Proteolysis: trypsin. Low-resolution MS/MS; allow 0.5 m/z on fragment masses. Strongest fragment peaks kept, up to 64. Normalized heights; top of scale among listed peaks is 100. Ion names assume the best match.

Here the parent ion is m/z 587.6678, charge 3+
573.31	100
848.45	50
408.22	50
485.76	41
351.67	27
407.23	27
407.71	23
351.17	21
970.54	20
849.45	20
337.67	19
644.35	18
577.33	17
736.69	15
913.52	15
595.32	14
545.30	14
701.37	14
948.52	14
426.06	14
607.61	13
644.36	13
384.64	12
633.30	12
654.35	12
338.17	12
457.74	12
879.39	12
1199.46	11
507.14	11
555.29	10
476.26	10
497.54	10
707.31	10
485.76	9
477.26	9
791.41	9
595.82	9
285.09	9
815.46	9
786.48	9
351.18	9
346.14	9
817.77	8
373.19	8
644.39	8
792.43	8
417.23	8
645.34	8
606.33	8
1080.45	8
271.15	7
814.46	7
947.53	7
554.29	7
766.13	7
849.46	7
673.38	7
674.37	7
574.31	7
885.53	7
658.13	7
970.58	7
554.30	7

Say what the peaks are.
y3-NH3 = 346.14; b5^2 = 351.17; b3 = 407.23; b6^2 = 408.22; b7^2 = 457.74; y4 = 476.26; b8^2 = 485.76; b4 = 554.29; y5-H2O = 555.29; y5 = 573.31; y5 13C = 574.31; b10^2 or y11-H2O^2 = 595.32; y6 = 644.35; a5 = 673.38; b5 = 701.37; a6 = 786.48; y7 = 791.41; b6 = 814.46; y8 = 848.45; y8 13C = 849.45; a7 = 885.53; b7 = 913.52; y9 = 947.53; b8 = 970.54

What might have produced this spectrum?
RLHFFLVGFAPLTSR
Confidence: 0.99